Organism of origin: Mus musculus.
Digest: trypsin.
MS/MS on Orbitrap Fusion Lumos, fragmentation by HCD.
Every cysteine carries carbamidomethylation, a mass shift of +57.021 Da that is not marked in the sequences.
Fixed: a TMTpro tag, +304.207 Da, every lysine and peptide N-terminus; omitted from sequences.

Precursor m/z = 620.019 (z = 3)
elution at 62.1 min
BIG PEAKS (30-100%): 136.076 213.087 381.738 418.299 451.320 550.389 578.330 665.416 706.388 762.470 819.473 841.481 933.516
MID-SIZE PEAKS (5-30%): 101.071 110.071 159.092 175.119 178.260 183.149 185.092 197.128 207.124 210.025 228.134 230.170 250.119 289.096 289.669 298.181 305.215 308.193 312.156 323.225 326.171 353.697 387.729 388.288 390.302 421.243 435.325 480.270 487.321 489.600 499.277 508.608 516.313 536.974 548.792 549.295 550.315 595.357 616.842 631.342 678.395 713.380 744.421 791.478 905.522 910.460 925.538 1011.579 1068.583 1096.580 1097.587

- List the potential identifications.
  LCQLNYPDVK (0.99)

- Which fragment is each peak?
  101.071 (imm(Q)) | 136.076 (imm(Y)) | 185.092 (int PD-28) | 213.087 (int PD) | 228.134 (int LN) | 289.096 (int CQ) | 305.215 (whole tag) | 312.156 (int PDV) | 381.738 (y4^2) | 390.302 (a1) | 418.299 (b1) | 451.320 (y1) | 550.389 (y2) | 578.330 (b2) | 665.416 (y3) | 678.395 (a3) | 706.388 (b3) | 762.470 (y4) | 791.478 (a4) | 819.473 (b4) | 905.522 (a5) | 925.538 (y5) | 933.516 (b5) | 1068.583 (a6) | 1096.580 (b6)

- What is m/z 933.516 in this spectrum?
  The ion observed at m/z 933.516 is b5. It represents the first 5 residues (LCQLN), charge 1+.

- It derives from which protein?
  NAD-capped RNA hydrolase NUDT12 (Nudt12, Q9DCN1), residues 176 to 185.